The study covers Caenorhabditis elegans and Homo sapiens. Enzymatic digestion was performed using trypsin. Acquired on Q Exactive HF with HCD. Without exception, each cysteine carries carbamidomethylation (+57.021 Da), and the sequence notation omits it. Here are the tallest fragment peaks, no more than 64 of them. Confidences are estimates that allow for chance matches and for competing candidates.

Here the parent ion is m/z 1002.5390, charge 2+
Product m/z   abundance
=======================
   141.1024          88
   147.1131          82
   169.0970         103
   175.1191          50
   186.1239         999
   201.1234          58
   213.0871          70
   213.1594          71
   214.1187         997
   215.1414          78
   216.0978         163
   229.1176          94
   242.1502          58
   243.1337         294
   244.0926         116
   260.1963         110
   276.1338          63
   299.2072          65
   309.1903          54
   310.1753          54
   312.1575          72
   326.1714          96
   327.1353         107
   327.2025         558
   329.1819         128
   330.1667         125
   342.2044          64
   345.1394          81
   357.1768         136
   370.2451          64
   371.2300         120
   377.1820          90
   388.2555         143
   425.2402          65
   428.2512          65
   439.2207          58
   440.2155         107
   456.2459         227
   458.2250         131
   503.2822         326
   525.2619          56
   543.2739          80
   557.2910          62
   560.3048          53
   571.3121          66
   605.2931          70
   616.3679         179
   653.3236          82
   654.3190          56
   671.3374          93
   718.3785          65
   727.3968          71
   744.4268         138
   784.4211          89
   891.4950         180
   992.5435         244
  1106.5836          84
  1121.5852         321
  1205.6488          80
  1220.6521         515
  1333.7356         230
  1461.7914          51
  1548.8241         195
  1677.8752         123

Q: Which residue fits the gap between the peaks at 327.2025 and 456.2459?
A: The residue matching the gap of 129.0434 is glutamate (E), residue mass 129.0426.

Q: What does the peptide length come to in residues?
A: A total of 17 residues.

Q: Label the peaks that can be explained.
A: y1 147.1131; y2 260.1963; y3 388.2555; y4 503.2822; y5 616.3679; y6 744.4268; y7 891.4950; y8 992.5435; y9 1121.5852; y10 1220.6521; y11 1333.7356; y12 1461.7914; y13 1548.8241; y14 1677.8752; b2 214.1187; b3 327.2025; b4 456.2459; b5 543.2739; b6 671.3374; b7 784.4211; y3-H2O 370.2451; y3-NH3 371.2300; y6-NH3 727.3968; b3-H2O 309.1903; b3-NH3 310.1753; b4-NH3 439.2207; b5-H2O 525.2619; b6-H2O 653.3236; a2 186.1239; a3 299.2072; a4 428.2512; int(VE-CO) 201.1234; int(VL) 213.1594; int(LE-CO) 215.1414; int(SQ) 216.0978; int(VE) 229.1176; int(QI) 242.1502; int(LE) 243.1337; int(DQ) 244.0926; int(FQ) 276.1338; int(LES-H2O) 312.1575; int(SQI) 329.1819; int(LES) 330.1667; int(VLE) 342.2044; int(ESQ) 345.1394; int(QID) 357.1768; int(TFQ) 377.1820; int(LESQ) 458.2250

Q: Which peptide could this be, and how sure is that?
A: NVLESQIVETFQIDQLK (99%)

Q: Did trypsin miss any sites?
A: Zero missed sites.

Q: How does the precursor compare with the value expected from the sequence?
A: Error +3.0 ppm vs. calculated m/z 1002.5360.

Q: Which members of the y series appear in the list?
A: y1, y2, y3, y4, y5, y6, y7, y8, y9, y10, y11, y12, y13 and y14.

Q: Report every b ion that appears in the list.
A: b2, b3, b4, b5, b6 and b7.